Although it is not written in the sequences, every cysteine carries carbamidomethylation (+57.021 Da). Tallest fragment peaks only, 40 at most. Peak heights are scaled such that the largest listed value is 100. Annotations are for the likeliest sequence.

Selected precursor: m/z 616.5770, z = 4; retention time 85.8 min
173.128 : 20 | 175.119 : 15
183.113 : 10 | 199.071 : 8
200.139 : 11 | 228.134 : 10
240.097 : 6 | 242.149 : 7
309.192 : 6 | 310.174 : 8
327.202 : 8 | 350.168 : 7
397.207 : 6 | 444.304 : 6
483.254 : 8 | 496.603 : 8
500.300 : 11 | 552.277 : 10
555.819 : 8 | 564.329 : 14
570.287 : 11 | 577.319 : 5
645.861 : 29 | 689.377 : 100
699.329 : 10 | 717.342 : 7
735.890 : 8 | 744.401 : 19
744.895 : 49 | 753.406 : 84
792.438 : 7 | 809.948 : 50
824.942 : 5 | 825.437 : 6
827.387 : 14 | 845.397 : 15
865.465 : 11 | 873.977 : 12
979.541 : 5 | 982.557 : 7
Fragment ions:
175.119 y1
444.304 y3
500.300 y8^2
564.329 y9^2
645.861 y10^2
689.377 y11^2
753.406 y12^2
809.948 y13^2
873.977 y14^2
228.134 b2
327.202 b3
717.342 b7
845.397 b8
982.557 y8-NH3
555.819 y9-NH3^2
744.401 y12-H2O^2
744.895 y12-NH3^2
865.465 y14-NH3^2
309.192 b3-H2O
310.174 b3-NH3
397.207 b4-NH3
483.254 b5-H2O
570.287 b6-H2O
699.329 b7-H2O
827.387 b8-H2O
200.139 a2
242.149 internal-QL
What it could be: {"QVVSSSEQLQSYQAEIIELRR": "firm"}
Modifications: none; Calculated monoisotopic mass: 2462.2765 Da; Mass error: +1.0 ppm; Backbone bonds with an ion: 11 of 20; Neutral mass: 2462.279 Da; Order not fixed by the main ion series: Q1-V2, S4-E7, A14-E18, L19-R20

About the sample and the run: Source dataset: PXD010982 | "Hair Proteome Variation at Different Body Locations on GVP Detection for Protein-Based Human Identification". Species of origin: Homo sapiens. Sample conditions: material: hair. The digestion used trypsin. The peptide ions were fragmented by HCD; the mass spectrometer was Q Exactive.